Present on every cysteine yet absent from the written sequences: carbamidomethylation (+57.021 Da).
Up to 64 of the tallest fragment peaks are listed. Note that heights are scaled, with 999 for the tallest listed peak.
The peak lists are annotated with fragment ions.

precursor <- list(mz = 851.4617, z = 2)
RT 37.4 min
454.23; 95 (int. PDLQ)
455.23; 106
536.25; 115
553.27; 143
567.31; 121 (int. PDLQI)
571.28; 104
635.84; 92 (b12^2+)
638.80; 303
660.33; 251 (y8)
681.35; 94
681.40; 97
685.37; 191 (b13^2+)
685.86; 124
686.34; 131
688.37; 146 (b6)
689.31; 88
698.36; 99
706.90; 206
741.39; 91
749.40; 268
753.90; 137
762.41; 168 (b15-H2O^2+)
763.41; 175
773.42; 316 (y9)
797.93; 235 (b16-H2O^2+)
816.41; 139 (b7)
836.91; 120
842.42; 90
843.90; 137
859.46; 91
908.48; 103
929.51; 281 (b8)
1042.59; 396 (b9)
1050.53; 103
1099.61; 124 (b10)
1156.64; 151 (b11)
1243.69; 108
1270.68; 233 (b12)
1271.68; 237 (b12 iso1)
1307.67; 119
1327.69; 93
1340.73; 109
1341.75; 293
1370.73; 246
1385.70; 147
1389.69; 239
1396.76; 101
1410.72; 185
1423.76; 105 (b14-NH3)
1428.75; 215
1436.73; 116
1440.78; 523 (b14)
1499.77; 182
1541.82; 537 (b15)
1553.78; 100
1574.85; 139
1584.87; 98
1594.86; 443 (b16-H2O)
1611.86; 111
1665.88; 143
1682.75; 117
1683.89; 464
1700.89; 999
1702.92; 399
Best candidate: AKYPDLQIIGGNVATAA
Confidence: 99%
PTMs: none
Chemical formula: C76H124N20O24
Calculated monoisotopic mass: 1700.9097 Da
Precursor mass error: -0.5 ppm
Explained intensity: 38%
Bond coverage: 10 of 16
Protein: Inosine-5'-monophosphate dehydrogenase (guaB, P0ADG8)
Location: 266-282
Precursor neutral mass: 1700.909 Da
Order not fixed by the main ion series: A1-L6

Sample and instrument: The study covers Saccharomyces cerevisiae and Escherichia coli str. K-12 substr. W3110. Ball-mill lysis, acetone or methanol/chloroform protein extraction, click-chemistry biotin tagging, enrichment on amino acid-blocked streptavidin beads with DTT elution, FASP tryptic digestion; nanoLC timsTOF Pro in PASEF mode. The sample: extract: newly synthesised protein eluate (amino acid-blocked streptavidin beads). Digestion: trypsin. The spectra were recorded on Bruker Daltonics timsTOF series.